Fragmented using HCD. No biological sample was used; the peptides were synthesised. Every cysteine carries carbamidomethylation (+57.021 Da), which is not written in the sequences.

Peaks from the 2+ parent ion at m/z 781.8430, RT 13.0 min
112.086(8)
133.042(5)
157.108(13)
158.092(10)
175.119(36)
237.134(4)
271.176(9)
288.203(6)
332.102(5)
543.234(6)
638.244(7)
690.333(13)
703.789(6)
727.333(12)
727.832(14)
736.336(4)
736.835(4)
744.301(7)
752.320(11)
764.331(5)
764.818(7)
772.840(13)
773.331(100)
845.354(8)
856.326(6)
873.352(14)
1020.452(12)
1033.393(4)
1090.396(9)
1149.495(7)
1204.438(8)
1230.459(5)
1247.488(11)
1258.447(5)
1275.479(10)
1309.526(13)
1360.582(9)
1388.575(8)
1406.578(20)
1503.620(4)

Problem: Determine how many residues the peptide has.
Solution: 13 amino acid residues.

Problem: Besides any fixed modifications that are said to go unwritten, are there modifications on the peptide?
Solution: None.

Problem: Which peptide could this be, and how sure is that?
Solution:
1) RPCESNECGNAIR (confidence 0.99)

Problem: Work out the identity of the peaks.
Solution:
m/z 175.12: y(1)
m/z 288.20: y(2)
m/z 690.33: y(6)
m/z 1020.45: y(9)
m/z 1149.50: y(10)
m/z 1309.53: y(11)
m/z 1406.58: y(12)
m/z 703.79: y(12)++
m/z 543.23: b(4)
m/z 744.30: b(6)
m/z 873.35: b(7)
m/z 1090.40: b(9)
m/z 1204.44: b(10)
m/z 1275.48: b(11)
m/z 638.24: b(11)++
m/z 1388.58: b(12)
m/z 157.11: y(1)-H2O
m/z 158.09: y(1)-NH3
m/z 271.18: y(2)-NH3
m/z 237.13: b(2)-NH3
m/z 856.33: b(7)-NH3
m/z 1258.45: b(11)-NH3
m/z 845.35: a(7)
m/z 1247.49: a(11)
m/z 772.84: p-H2O++
m/z 773.33: p-NH3++
m/z 332.10: int(CGN)
m/z 112.09: Imm-R-NH3
m/z 133.04: Imm-C(cam)

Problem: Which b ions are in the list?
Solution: b4, b6, b7, b9, b10, b11 and b12.

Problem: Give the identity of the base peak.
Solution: At m/z 773.331 the ion is p-NH3++, which denotes the whole peptide after loss of ammonia.

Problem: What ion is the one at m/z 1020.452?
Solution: That's y(9) at m/z 1020.452, in other words the last 9 residues (SNECGNAIR), charge 1+.